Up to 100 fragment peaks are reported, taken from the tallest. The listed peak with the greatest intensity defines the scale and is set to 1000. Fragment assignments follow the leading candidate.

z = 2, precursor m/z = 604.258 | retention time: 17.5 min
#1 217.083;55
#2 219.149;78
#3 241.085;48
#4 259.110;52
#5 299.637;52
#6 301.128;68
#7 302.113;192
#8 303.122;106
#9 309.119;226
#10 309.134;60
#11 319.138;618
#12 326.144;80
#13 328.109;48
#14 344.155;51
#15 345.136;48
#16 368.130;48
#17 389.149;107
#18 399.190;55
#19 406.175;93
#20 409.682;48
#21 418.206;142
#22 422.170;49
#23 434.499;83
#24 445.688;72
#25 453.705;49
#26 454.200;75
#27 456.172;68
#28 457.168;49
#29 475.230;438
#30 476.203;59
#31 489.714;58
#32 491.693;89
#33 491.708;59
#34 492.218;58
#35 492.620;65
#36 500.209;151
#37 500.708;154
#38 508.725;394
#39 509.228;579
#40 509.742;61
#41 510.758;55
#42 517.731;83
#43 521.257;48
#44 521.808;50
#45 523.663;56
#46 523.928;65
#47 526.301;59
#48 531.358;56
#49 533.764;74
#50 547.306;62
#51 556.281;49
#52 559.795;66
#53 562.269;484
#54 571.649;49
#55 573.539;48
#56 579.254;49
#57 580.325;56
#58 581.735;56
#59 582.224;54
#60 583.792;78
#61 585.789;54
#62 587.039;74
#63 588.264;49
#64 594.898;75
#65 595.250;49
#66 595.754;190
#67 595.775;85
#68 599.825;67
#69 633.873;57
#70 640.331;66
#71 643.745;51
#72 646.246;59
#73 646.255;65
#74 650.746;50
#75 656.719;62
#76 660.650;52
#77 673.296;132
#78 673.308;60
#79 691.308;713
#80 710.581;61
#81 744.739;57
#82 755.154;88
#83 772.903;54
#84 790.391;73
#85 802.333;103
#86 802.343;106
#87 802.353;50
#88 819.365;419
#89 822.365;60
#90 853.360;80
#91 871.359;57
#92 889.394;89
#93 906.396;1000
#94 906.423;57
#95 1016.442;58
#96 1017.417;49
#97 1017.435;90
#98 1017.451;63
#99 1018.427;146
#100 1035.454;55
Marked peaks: y2 +HY 319.138 | y3 +V 418.206 | y4 +G 475.230 | y5 +S 562.269 | y6 +E 691.308 | y7 +Q 819.365 | y8 +S 906.396 | y8(2+) 453.705 | y9(2+) +Q 517.731 | b2 +(ac)-MQ 302.113 | b3 +S 389.149 | b5 +QE 646.246 | y2-H2O 301.128 | y6-H2O 673.296 | y7-NH3 802.333 | y9-H2O 1016.442 | y9-NH3 1017.435 | y9-H2O(2+) 508.725 | b8-H2O 871.359 | parent-H2O(2+) 595.250 | parent-NH3(2+) 595.754 | internal ES 217.083 | internal QSQ-H2O 326.144 | internal QSQ 344.155 | y9-H2O isotope 1017.451
Match: (ac)-MQSQESGVHY [confident]
Theoretical neutral mass: 1206.4975 Da; Bonds covered: 8 of 9; Source protein: Small integral membrane protein 1 (Smim1, P0C8K7); Location: 1-10; Precursor neutral mass: 1206.501 Da

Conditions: The sample was taken from Mus musculus. Recorded for this sample: material: pancreas; extract: endogenous peptide extract. Proteolytic digestion was not part of the sample preparation. MS used: timsTOF HT.